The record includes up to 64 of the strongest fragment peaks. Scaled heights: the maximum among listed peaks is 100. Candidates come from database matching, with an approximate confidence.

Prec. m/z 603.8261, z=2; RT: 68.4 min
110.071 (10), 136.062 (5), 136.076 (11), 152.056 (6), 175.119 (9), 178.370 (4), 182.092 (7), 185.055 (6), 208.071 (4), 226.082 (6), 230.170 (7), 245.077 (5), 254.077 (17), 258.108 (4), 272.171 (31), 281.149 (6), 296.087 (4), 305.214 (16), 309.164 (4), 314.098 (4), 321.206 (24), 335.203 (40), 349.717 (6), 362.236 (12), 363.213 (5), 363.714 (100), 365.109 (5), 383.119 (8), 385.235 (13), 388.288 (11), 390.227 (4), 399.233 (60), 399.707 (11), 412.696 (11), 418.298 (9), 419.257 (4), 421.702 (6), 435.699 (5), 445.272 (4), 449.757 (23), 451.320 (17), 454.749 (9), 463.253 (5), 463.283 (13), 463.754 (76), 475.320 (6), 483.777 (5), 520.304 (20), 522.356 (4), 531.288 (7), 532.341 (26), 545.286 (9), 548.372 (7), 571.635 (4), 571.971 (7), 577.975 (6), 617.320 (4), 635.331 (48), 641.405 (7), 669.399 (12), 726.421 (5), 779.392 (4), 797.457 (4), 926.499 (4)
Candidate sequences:
1. [+304.2071]-IGGHGAEYV (0.99)
Modified residues: a TMTpro tag on the N-terminus
Calculated monoisotopic mass: 1205.6365 Da
Cleavages seen: 8 of 8
Protein: Alpha-globin (Hbat1, A8DUV1)
Observed mass: 1205.638 Da
Specificity: one end was not made by the enzyme
Order taken from the database: none
Peak assignments: 281.15 y(2) +YV | 418.30 b(1) +[+304.2071]-I | 475.32 b(2) +G | 532.34 b(3) +G | 669.40 b(4) +H | 335.20 b(4)²⁺ | 726.42 b(5) +G | 363.71 b(5)²⁺ | 797.46 b(6) +A | 399.23 b(6)²⁺ | 926.50 b(7) +E | 463.75 b(7)²⁺ | 545.29 b(8)²⁺ +Y | 390.23 b(6)-H2O²⁺ | 454.75 b(7)-H2O²⁺ | 641.41 a(4) | 258.11 int(GAE) | 110.07 imm. H | 136.08 imm. Y | 305.21 tag ion

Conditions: Sample organism: Mus musculus. Conditions of this sample: material: pancreas tissue; extract: phosphopeptide enrichment (Fe-NTA). The enzyme used for digestion was trypsin. Instrument used: Orbitrap Fusion Lumos. Fragmentation used: HCD.